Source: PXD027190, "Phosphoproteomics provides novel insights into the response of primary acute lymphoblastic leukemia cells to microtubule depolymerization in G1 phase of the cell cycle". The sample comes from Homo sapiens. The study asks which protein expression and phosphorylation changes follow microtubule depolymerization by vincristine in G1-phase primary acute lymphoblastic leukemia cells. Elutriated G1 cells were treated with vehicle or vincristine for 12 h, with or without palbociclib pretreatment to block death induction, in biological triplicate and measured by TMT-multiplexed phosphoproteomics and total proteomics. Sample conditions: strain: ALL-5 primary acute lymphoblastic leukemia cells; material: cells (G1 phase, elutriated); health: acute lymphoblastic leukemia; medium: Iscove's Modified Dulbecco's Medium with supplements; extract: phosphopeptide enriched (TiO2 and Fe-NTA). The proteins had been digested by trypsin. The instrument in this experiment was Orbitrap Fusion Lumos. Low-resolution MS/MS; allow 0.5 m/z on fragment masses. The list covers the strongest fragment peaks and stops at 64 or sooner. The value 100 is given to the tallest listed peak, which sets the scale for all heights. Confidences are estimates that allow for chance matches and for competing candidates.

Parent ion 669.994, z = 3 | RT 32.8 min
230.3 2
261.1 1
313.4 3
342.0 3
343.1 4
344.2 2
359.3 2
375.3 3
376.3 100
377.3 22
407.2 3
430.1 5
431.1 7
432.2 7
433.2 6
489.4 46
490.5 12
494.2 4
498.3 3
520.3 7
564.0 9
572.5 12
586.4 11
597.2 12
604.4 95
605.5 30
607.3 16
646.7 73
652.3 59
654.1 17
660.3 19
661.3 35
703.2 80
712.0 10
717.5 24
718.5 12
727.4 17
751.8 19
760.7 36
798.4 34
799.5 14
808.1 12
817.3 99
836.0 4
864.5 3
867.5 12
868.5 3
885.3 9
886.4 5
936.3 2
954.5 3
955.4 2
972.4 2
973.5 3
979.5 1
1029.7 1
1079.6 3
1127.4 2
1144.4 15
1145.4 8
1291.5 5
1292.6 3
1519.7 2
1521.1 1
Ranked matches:
1. (tmt)-NSS(ph)EASSGDFLDLK(tmt) 70%
2. (tmt)-NS(ph)SEASSGDFLDLK(tmt) 25%
Positional isomers that this scan does not fully resolve.
Interpreted peaks for the leading candidate: {"y1": 376.3, "y1+i": 377.3, "y2": 489.4, "y2+i": 490.5, "b9-H2O²⁺": 564.0, "y3-H2O": 586.4, "y9-H2O²⁺ or b10-H3PO4²⁺": 597.2, "y3": 604.4, "y3+i": 605.5, "b10²⁺": 646.7, "b11-H3PO4²⁺": 654.1, "b11²⁺": 703.2, "y4": 717.5, "y4+i": 718.5, "b4": 727.4, "b12-H2O²⁺ or b12-NH3²⁺": 751.8, "b12²⁺": 760.7, "b5": 798.4, "b5+i": 799.5, "b13-H2O²⁺": 808.1, "b13²⁺": 817.3, "y5": 864.5, "b6-H2O": 867.5, "b6-H2O+i": 868.5, "b6": 885.3, "b6+i": 886.4, "b7-H2O": 954.5, "b7": 972.4, "y6": 979.5, "b9": 1144.4, "b9+i": 1145.4, "b10": 1291.5, "b10+i": 1292.6, "b12": 1519.7}